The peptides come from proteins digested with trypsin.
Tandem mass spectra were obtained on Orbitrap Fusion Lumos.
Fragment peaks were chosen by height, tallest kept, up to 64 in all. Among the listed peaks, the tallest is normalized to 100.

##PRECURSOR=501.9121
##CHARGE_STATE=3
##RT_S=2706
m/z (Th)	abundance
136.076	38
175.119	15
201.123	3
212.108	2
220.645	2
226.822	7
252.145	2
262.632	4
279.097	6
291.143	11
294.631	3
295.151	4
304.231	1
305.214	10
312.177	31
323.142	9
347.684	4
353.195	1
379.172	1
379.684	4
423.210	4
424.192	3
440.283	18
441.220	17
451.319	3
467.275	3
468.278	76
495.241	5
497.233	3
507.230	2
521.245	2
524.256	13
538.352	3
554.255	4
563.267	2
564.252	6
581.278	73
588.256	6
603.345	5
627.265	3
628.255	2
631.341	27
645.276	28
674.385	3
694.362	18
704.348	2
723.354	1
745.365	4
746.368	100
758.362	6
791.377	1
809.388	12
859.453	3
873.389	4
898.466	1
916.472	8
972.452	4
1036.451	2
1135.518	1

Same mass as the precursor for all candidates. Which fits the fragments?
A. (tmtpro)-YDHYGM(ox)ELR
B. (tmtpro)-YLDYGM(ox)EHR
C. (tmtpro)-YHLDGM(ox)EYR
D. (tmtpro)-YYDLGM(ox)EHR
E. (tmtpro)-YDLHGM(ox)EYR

D, i.e. (tmtpro)-YYDLGM(ox)EHR. For the b and y ions, the match counts are 3 for A, 11 for B, 3 for C, 16 for D and 3 for E.

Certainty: near certain, 99%
What each peak is: 136.076 Imm-Y; 175.119 y_1; 212.108 y_3-H2O 2+; 262.632 y_4-CH4SO 2+; 279.097 YD internal; 291.143 y_5-CH4SO 2+; 294.631 y_4 2+; 295.151 y_2-NH3; 305.214 tag ion; 312.177 y_2; 323.142 y_5 2+; 347.684 y_6-CH4SO 2+; 379.684 y_6 2+; 423.210 y_3-H2O; 424.192 y_3-NH3; 440.283 a_1; 441.220 y_3; 468.278 b_1; 524.256 y_4-CH4SO; 581.278 y_5-CH4SO; 588.256 y_4; 603.345 a_2; 627.265 y_5-H2O; 628.255 y_5-NH3; 631.341 b_2; 645.276 y_5; 694.362 y_6-CH4SO; 746.368 b_3; 758.362 y_6; 809.388 y_7-CH4SO; 859.453 b_4; 873.389 y_7; 898.466 b_5-H2O; 916.472 b_5; 972.452 y_8-CH4SO; 1036.451 y_8